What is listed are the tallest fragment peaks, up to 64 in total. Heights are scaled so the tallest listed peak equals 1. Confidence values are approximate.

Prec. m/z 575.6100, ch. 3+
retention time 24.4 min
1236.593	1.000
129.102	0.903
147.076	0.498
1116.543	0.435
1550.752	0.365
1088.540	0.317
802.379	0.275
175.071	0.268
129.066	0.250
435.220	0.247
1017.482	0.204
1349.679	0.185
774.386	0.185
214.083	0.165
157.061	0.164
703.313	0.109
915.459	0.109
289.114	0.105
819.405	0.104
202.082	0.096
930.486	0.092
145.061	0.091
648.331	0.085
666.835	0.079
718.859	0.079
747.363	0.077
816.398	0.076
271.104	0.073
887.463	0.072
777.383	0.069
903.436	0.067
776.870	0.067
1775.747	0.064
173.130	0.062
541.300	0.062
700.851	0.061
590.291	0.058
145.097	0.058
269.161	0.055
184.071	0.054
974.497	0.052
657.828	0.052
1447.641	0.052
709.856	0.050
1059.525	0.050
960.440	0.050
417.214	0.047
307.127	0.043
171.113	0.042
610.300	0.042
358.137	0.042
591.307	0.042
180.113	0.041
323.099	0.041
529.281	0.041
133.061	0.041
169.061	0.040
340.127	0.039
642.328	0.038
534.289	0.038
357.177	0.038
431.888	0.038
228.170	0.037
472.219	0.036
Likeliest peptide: SSGGSIGGRGSSSGGVKSSGG [0.99]
Elemental formula: C65H113N25O30 | Theoretical neutral mass: 1723.8085 Da | Mass error: -0.2 ppm | Share of listed intensity explained: 50% | Backbone bonds with an ion: 14 of 20 | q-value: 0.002 | Protein match: Keratin, type II cytoskeletal 1 (KRT1, P04264) | Precursor neutral mass: 1723.808 Da
Peak labels: 133.061 y2, 145.061 int. SG, 147.076 a2, 157.061 b2-H2O, 171.113 int. IG, 175.071 b2, 202.082 y3-H2O, 214.083 b3-H2O, 228.170 int. VK, 271.104 b4-H2O, 289.114 b4, 307.127 y4, 358.137 b5-H2O, 417.214 y5-H2O, 435.220 y5, 534.289 y6, 590.291 y14²⁺, 591.307 y7, 648.331 y8, 666.835 y16-NH3²⁺, 700.851 b17-H2O²⁺, 709.856 b17²⁺, 718.859 y17²⁺, 747.363 y18²⁺, 816.398 b10, 903.436 b11, 1236.593 y15, 1349.679 y16, 1550.752 y19

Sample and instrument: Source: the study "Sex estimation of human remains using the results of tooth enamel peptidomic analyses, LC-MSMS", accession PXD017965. Taxonomy: Homo sapiens. Recorded for this sample: material: tooth enamel (archaeological remains). Protease: none. Which instrument? Q Exactive.